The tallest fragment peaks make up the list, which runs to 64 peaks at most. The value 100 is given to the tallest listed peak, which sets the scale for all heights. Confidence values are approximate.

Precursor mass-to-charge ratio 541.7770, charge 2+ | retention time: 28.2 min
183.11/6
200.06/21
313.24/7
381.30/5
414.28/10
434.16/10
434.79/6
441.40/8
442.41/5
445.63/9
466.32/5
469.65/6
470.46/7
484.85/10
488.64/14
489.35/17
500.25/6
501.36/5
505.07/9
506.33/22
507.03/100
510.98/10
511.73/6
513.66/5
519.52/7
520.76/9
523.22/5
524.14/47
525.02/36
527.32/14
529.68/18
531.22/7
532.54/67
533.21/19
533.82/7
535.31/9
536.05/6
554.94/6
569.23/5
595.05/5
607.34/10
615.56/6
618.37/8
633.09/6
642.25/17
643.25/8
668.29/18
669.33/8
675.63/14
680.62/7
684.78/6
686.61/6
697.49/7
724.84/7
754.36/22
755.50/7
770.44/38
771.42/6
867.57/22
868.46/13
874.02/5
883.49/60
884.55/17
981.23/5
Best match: AQLQDLNDR[Label:13C(6)15N(4)]
Match confidence: high, 99%
Chemical formula: C37[13C]6H73N11[15N]4O17 | Precursor mass error: +0.3 ppm | Intensity explained: 33% | Cleavages seen: 6 of 8 | Species: Mus musculus | Measured neutral mass: 1081.539 Da | Order taken from the database: N7-R9
What each peak is:
ion	m/z
b2-17	183.11
b2	200.06
b3	313.24
y3	414.28
b4	441.40
y8^2+	506.33
y4	527.32
parent-18^2+	532.54
y5	642.25
y5 isotope	643.25
y6	770.44
y6 isotope	771.42
y7	883.49
y7 isotope	884.55

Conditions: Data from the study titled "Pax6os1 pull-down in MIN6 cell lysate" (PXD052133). The origin of the sample is Mus musculus. RNA pull-down to identify proteins binding the lncRNA Pax6os1 in the mouse insulinoma beta cell line MIN6. In vitro transcribed aptamer-tagged Pax6os1 or a control Slc16a1 3' UTR RNA was incubated with heavy or light SILAC-labelled MIN6 lysates respectively, and the eluates were mixed and analysed in two replicate sets. Experimental condition: strain: MIN6; material: cell lysate; treatment: RNA pull-down; bait: Pax6os1 (heavy) mixed with Slc16a1 3' UTR control (light). The protease used was trypsin. Spectra from Orbitrap Fusion, fragmentation method CID. Fragments were measured at unit resolution, so match them within 0.5 m/z.